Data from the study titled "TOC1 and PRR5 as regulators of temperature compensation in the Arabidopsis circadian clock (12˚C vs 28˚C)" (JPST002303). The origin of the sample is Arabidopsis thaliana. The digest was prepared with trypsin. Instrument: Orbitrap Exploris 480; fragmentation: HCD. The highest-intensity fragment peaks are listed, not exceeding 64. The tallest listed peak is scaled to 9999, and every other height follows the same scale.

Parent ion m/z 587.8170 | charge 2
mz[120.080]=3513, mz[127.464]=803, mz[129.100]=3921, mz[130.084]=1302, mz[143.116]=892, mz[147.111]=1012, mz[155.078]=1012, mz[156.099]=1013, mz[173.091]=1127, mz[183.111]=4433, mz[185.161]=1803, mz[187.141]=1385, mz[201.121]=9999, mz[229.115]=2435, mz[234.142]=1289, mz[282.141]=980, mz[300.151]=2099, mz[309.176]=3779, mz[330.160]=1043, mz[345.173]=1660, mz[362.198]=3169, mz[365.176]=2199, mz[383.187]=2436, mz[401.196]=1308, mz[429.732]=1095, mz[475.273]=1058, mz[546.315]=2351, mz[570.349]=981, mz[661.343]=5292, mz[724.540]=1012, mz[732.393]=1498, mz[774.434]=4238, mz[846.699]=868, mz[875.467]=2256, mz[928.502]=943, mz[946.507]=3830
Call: EVATLDALQSK - very high
PTMs: none | Elemental formula: C50H87N13O19 | Error: -4.0 ppm | Share of listed intensity explained: 62% | Cleavages seen: 8 of 10 | Precursor neutral mass: 1173.619 Da | Residues whose order the peaks leave open: E1-V2, A7-L8
Fragment annotation:
mz[120.080]=3513 = none, mz[127.464]=803 = none, mz[129.100]=3921 = y1-18, mz[130.084]=1302 = y1-17, mz[143.116]=892 = none, mz[147.111]=1012 = y1, mz[155.078]=1012 = internal AT-18, mz[156.099]=1013 = none, mz[173.091]=1127 = internal AT, mz[183.111]=4433 = none, mz[185.161]=1803 = none, mz[187.141]=1385 = none, mz[201.121]=9999 = a2, mz[229.115]=2435 = b2, mz[234.142]=1289 = y2, mz[282.141]=980 = b3-18, mz[300.151]=2099 = b3, mz[309.176]=3779 = none, mz[330.160]=1043 = internal TLD, mz[345.173]=1660 = y3-17, mz[362.198]=3169 = y3, mz[365.176]=2199 = none, mz[383.187]=2436 = b4-18, mz[401.196]=1308 = b4, mz[429.732]=1095 = none, mz[475.273]=1058 = none, mz[546.315]=2351 = y5, mz[570.349]=981 = none, mz[661.343]=5292 = y6, mz[724.540]=1012 = none, mz[732.393]=1498 = none, mz[774.434]=4238 = none, mz[846.699]=868 = none, mz[875.467]=2256 = y8, mz[928.502]=943 = y9-18, mz[946.507]=3830 = y9